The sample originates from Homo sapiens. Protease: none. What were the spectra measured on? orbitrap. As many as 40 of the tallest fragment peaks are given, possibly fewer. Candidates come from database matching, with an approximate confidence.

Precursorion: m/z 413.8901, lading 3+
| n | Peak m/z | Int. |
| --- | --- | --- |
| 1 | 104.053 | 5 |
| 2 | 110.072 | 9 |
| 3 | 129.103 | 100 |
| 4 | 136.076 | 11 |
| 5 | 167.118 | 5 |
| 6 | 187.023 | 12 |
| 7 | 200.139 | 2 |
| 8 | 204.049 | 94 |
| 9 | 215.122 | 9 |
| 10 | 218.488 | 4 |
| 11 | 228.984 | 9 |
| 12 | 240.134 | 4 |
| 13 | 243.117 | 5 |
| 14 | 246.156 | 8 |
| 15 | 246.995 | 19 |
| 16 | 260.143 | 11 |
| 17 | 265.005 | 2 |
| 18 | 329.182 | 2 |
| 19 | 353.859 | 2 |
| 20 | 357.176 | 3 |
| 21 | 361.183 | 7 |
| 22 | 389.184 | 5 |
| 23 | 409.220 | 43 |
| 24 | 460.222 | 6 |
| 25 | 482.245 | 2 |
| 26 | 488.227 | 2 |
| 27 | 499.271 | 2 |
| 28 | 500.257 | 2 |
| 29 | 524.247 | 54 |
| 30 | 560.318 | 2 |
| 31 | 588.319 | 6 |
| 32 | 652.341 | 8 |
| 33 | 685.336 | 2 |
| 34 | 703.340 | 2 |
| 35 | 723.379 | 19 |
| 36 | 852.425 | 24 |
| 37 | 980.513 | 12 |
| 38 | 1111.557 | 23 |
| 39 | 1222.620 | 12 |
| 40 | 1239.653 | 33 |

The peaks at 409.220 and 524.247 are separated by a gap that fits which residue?
Observed 115.027, residue mass 115.027, matched to aspartate (D).

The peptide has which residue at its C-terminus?
Tyrosine (Y).

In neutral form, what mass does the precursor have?
Computed: 1238.648 Da. Method: (m/z − 1.00728) × 3.

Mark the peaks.
409.220 → y3 +ARY
524.247 → y4 +D
652.341 → y5 +K
723.379 → y6 +A
852.425 → y7 +E
980.513 → y8 +K
1111.557 → y9 +M
260.143 → b2 +KM
588.319 → b5 +KEA
482.245 → y8-17^2
243.117 → b2-17
499.271 → b4-18
500.257 → b4-17
1239.653 → parent
329.182 → int. KEA
389.184 → int. MKE
460.222 → int. MKEA
104.053 → imm(M)
136.076 → imm(Y)

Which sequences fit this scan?
KMKEAKDARY, near certain, 99%

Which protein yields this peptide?
Rho guanine nucleotide exchange factor 2 (ARHGEF2, Q92974), residues 27 to 36.